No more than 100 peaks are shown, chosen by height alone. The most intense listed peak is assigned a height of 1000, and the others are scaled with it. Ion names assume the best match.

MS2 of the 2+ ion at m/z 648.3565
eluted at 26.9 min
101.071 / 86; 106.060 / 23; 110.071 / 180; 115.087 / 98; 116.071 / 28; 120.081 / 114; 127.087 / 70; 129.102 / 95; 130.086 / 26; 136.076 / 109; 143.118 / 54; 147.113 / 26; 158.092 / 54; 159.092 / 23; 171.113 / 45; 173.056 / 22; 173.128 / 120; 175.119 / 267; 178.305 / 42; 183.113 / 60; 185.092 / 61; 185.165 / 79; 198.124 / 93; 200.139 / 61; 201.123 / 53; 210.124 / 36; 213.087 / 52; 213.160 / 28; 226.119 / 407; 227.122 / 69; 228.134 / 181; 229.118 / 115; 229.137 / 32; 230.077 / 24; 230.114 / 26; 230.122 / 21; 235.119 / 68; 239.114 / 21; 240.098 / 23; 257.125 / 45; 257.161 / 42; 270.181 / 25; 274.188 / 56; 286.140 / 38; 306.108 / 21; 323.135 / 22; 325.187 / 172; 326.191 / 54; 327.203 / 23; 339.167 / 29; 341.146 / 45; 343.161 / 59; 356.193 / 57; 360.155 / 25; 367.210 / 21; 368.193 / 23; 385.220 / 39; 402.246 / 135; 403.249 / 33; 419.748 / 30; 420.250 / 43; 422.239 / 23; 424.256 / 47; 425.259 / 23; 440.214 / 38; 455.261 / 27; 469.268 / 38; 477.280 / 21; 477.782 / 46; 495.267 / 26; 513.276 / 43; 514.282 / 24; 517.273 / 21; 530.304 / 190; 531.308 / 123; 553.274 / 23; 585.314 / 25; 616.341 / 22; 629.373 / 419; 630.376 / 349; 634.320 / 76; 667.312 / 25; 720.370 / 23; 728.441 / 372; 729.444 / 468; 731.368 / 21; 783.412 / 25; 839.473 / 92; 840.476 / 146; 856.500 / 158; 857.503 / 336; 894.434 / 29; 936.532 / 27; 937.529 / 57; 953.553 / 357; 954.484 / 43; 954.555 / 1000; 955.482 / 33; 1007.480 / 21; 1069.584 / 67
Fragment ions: 629.373 (y5), 728.441 (y6), 953.553 (y8), 630.376 (y5 13C), 175.119 (y1), 530.304 (y4), 228.134 (b3), 325.187 (internal-PQV), 856.500 (y7), 402.246 (y3), 531.308 (y4 13C), 839.473 (y7-NH3), 101.071 (imm Q), 200.139 (a3), 343.161 (b4), 356.193 (internal-VQQ), 274.188 (y2), 158.092 (y1-NH3), 326.191 (internal-PQV 13C), 424.256 (internal-PQVV), 341.146 (internal-DPQ), 513.276 (y4-NH3), 257.161 (y2-NH3), 385.220 (y3-NH3), 440.214 (b5), 286.140 (internal-GLD), 210.124 (b3-H2O), 403.249 (y3 13C), 229.137 (b3 13C), 455.261 (internal-QVVQ), 936.532 (y8-NH3), 514.282 (y4-NH3 13C), 425.259 (internal-PQVV 13C), 327.203 (internal-QVV), 477.280 (y8 2+)
Best match: GGLDPQVVQQVR, 99%
Molecular formula: C55H94N18O18 | Calculated monoisotopic mass: 1294.6993 Da | Precursor mass error: -0.7 ppm | Matched intensity: 42% | Protein match: Laminin subunit alpha (O3P69_010835, A0AAW0TGI6) | Protein positions: 3464-3475 | Species: Scylla paramamosain | Order not fixed by the main ion series: G1-L3

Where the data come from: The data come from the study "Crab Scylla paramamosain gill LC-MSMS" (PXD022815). Species: Scylla paramamosain. Enzyme used for proteolysis: trypsin. Fragment spectra were generated by HCD and measured on Orbitrap Fusion Lumos.